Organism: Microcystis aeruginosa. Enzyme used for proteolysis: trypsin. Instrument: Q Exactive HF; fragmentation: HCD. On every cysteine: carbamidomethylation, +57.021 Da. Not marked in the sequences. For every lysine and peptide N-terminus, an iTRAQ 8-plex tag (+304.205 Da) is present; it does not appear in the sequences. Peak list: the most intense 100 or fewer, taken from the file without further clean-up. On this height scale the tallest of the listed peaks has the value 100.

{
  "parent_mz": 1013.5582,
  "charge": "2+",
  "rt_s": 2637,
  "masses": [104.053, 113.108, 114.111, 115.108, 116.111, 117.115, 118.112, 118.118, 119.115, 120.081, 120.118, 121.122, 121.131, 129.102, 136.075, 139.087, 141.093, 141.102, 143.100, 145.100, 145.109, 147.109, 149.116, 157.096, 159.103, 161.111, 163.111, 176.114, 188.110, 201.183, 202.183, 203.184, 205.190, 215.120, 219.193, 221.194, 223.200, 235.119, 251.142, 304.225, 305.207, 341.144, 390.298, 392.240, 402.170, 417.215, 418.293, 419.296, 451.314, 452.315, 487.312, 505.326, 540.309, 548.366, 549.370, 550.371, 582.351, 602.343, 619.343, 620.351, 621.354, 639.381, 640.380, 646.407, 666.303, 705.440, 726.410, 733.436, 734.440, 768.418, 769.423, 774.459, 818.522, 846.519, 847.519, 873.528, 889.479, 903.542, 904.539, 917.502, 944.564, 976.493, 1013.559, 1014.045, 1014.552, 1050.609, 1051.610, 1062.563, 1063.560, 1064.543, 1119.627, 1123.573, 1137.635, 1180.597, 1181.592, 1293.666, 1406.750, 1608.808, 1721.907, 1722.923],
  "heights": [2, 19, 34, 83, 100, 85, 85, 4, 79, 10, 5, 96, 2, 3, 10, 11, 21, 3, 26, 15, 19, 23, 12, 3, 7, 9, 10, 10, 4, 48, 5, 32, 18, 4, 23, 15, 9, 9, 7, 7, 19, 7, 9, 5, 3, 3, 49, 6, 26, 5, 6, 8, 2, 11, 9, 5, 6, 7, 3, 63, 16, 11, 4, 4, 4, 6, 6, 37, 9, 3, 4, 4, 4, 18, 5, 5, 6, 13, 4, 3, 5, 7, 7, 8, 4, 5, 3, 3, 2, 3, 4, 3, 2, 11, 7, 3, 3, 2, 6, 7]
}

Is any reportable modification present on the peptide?
Negative.

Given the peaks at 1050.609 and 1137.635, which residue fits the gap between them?
gap=87.026; residue=serine (S); residue mass=87.032

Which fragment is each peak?
y1 451.31, y2 582.35, y3 639.38, y4 726.41, y5 889.48, y6 976.49, y7 1123.57, y8 1180.60, y9 1293.67, y10 1406.75, y12 1608.81, b1 418.29, b2 505.33, b3 620.35, b4 733.44, b5 846.52, b6 903.54, b7 1050.61, b8 1137.64, b2-H2O 487.31, b3-H2O 602.34, b8-H2O 1119.63, a1 390.30, a4 705.44, a5 818.52, precursor²⁺ 1013.56, imm(M) 104.05, imm(Y) 136.08, tag reporter 113.11, tag reporter 114.11, tag reporter 115.11, tag reporter 116.11, tag reporter 117.12, tag reporter 118.11, tag reporter 118.12, tag reporter 119.12, tag reporter 120.12, tag reporter 121.12, b1+i 419.30, y1+i 452.32, b3+i 621.35, y3+i 640.38, b4+i 734.44, b5+i 847.52, b6+i 904.54, b7+i 1051.61, y8+i 1181.59

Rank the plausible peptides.
LSDLIGFSYSGMK, very high, 99%

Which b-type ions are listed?
b1, b2, b3, b4, b5, b6, b7 and b8.

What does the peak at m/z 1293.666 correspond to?
The ion y9 gives the peak at m/z 1293.666; it corresponds to the last 9 residues (IGFSYSGMK), charge 1+.

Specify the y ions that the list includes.
y1, y2, y3, y4, y5, y6, y7, y8, y9, y10 and y12.

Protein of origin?
Glycoside hydrolase family 57 (MAE_60760, B0JK44), residues 346 to 358.